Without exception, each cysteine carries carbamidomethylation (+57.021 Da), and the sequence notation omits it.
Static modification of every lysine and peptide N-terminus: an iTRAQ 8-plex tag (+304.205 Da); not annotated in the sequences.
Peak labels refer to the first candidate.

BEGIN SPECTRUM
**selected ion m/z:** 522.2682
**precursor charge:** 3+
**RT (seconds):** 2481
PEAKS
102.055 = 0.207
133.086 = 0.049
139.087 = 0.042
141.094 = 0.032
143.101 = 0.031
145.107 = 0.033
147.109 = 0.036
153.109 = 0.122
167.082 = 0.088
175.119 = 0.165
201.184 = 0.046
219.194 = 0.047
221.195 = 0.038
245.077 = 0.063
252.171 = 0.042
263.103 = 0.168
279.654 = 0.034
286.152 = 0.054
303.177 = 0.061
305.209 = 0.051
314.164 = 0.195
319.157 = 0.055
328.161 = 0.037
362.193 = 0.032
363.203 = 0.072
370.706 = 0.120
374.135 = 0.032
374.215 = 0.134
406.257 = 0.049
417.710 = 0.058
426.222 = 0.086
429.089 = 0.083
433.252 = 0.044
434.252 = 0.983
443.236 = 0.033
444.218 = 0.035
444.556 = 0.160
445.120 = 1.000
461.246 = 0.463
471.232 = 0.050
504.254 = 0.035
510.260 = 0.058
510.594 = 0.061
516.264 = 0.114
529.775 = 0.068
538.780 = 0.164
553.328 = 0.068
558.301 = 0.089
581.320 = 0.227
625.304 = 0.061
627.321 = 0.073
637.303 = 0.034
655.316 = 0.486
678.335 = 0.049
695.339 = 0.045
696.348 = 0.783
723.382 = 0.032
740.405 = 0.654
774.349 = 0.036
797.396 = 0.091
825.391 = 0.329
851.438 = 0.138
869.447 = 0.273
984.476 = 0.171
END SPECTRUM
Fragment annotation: imm(E) = 102.055, internal S[-18.0106]P-CO = 139.087, internal S[-18.0106]P = 167.082, y1 = 175.119, internal DE = 245.077, internal FD = 263.103, y5^2+ = 279.654, y2-NH3 = 286.152, y2 = 303.177, whole tag = 305.209, y6^2+ = 314.164, y7-NH3^2+ = 362.193, y7^2+ = 370.706, y3 = 374.215, a1 = 406.257, y8-H2O^2+ = 426.222, b1 = 434.252, y4-H2O = 443.236, y4-NH3 = 444.218, y4 = 461.246, precursor-H2O^3+ = 516.264, a2 = 553.328, y5 = 558.301, b2 = 581.320, y6 = 627.321, b3-H2O = 678.335, b3 = 696.348, y7-NH3 = 723.382, y7 = 740.405, a4 = 797.396, b4 = 825.391, y8-H2O = 851.438, y8 = 869.447, y9 = 984.476
First choice: EFDELS[-18.0106]PSAQR (probable, 90%)
PTMs: dehydration on S6
Molecular formula: C61[13C]7H105N18[15N]O23
Calculated monoisotopic mass: 1563.7836 Da
Precursor mass error: -0.5 ppm
Explained intensity: 66%
Neutral mass: 1563.783 Da
Residues the ladder does not order: none

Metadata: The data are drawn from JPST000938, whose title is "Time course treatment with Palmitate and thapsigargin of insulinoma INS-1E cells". Material from Rattus rattus was analysed. Sample details: material: INS-1E insulinoma cells; strain: INS-1E. For digestion, trypsin was used. Instrument: LTQ Orbitrap Velos (fragmentation by HCD).